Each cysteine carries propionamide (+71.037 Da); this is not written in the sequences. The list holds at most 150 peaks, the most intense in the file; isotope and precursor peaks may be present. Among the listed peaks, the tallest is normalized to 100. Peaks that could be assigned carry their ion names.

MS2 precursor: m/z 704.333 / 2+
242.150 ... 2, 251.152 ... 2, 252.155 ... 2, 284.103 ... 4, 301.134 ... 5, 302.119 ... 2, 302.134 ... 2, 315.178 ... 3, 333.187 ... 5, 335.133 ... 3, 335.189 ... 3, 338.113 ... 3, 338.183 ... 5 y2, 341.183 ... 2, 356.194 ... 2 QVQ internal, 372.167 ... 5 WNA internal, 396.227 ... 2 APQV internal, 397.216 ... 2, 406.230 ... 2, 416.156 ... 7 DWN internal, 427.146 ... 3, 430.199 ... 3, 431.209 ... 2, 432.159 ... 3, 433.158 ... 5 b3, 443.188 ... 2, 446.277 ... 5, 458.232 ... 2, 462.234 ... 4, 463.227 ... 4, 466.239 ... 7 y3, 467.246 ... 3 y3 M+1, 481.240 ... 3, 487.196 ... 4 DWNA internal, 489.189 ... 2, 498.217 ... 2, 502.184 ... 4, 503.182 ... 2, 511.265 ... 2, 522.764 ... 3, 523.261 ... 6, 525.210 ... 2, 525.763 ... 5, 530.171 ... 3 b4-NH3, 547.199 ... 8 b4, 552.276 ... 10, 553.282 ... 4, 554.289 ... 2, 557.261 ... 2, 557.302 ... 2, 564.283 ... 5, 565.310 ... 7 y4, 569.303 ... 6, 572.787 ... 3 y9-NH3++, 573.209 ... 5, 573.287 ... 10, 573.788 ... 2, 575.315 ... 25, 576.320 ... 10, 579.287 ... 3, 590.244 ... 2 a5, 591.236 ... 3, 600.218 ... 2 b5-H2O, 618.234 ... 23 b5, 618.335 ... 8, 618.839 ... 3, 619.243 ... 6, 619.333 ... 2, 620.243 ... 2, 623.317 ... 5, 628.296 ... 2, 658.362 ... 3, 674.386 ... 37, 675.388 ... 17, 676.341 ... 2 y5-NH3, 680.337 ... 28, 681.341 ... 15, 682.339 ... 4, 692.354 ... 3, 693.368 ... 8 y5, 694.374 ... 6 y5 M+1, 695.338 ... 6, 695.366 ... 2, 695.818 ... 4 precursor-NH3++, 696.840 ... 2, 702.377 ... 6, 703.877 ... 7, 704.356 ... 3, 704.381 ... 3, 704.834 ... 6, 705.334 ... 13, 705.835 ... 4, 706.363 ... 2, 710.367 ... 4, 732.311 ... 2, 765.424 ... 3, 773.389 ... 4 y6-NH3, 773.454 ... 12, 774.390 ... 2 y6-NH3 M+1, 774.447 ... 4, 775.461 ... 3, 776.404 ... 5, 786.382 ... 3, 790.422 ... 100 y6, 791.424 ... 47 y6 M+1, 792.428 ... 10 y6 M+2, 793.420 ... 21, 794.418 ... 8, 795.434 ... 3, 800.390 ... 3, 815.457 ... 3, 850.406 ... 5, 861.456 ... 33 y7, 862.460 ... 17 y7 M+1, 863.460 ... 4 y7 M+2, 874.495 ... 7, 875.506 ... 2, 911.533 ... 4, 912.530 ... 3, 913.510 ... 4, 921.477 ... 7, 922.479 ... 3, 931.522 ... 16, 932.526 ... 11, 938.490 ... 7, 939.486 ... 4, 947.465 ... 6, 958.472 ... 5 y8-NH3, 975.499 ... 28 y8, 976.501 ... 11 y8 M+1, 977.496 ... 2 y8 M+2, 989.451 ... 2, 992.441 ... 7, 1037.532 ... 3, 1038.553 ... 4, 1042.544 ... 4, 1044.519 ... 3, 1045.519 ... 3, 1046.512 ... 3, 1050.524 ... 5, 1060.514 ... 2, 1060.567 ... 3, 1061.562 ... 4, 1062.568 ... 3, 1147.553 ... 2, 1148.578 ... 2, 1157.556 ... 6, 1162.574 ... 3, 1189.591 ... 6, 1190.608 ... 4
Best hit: MDWNAPQVQYR
How sure: 0.99
Chemical formula: C62H90N18O18S | Calculated mass: 1406.6401 Da | Intensity explained: 38% | Cleavages seen: 7 of 10 | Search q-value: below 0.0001 | Source protein: Neural cell adhesion molecule L1 (L1CAM, P32004) | Position in protein: 741-751 | Specificity: one end was not made by the enzyme | Order not shown by the fragments: M1-W3, Y10-R11

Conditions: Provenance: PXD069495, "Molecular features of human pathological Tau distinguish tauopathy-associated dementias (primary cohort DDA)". The biological material was derived from Homo sapiens. Experimental condition: material: cerebral cortex; clinical group: Alzheimer disease; extract: sarkosyl-insoluble fraction. The protein sample was treated with trypsin for digestion. MS used: timsTOF Pro.